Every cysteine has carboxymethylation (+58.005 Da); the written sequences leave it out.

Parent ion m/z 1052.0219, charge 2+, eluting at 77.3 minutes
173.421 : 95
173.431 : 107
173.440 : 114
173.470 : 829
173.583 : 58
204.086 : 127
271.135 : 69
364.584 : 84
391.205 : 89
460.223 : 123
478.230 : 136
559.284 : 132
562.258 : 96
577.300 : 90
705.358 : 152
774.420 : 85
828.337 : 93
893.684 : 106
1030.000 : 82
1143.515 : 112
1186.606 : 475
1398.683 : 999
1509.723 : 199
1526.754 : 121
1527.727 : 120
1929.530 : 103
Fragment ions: 391.205 -> b3, 460.223 -> b4-H2O, 478.230 -> b4, 559.284 -> b5-H2O, 562.258 -> y6, 577.300 -> b5, 705.358 -> b6, 774.420 -> y8, 1143.515 -> b10, 1186.606 -> y12, 1398.683 -> y14, 1509.723 -> y15-NH3, 1526.754 -> y15
Best match: IYNSVQPDPESVVLGTDGGR
ID confidence: high
Modifications: none
Formula: C90H143N25O33
Mass error: +0.6 ppm
Backbone bonds with an ion: 8 of 19
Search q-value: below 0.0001
Neutral mass: 2102.029 Da

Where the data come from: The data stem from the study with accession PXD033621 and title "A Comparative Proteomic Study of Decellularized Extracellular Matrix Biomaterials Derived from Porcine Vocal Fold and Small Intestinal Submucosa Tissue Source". Sample source (organism): Sus scrofa. Sample details: material: vocal fold; treatment: decellularized. For digestion, trypsin was used. These spectra were measured on Orbitrap Fusion.